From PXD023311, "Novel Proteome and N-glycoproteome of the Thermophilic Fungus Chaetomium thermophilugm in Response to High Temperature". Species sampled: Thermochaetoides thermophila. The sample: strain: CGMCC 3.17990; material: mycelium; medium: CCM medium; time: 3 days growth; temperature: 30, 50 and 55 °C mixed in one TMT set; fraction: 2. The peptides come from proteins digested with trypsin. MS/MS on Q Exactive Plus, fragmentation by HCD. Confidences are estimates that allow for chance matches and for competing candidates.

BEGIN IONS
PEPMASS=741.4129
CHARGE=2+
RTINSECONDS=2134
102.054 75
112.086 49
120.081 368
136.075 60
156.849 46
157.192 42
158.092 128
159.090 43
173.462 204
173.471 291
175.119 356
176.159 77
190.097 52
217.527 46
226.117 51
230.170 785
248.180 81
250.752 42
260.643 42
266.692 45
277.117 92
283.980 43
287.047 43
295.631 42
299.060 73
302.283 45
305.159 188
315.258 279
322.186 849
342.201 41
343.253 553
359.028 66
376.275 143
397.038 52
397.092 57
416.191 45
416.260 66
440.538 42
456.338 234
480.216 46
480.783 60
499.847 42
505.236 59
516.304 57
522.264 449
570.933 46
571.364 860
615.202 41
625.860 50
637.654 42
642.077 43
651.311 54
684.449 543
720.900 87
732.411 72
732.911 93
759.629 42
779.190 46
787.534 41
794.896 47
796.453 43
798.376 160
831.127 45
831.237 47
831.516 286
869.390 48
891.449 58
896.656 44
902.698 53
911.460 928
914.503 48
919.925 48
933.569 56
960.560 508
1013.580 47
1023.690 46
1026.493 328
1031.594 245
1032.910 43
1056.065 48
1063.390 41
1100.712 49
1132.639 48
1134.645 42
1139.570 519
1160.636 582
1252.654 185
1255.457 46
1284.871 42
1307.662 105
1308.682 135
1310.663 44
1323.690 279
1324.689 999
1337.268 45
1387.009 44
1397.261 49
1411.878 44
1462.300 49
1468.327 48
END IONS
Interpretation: (tmt)-LIDIFEAEFR
Probability: 99%
Other possibilities: nothing close
Monoisotopic mass: 1480.8129 Da; Precursor mass error: -1.1 ppm; Matched intensity: 64%; Bond coverage: 9 of 9; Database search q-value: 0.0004; Taxon: Chaetomium thermophilum
Fragment assignments: 175.119 = y1; 322.186 = y2; 522.264 = y4; 651.311 = y5; 798.376 = y6; 911.460 = y7; 1026.493 = y8; 1139.570 = y9; 343.253 = b1; 456.338 = b2; 571.364 = b3; 684.449 = b4; 831.516 = b5; 960.560 = b6; 1031.594 = b7; 1160.636 = b8; 158.092 = y1-NH3; 305.159 = y2-NH3; 505.236 = y4-NH3; 1013.580 = b7-H2O; 315.258 = a1; 1132.639 = a8; 732.411 = precursor-H2O++; 277.117 = int(FE); 342.201 = int(IDI); 102.054 = immonium E; 112.086 = immonium R-NH3; 120.081 = immonium F; 230.170 = whole tag; 732.911 = precursor-H2O++ 13C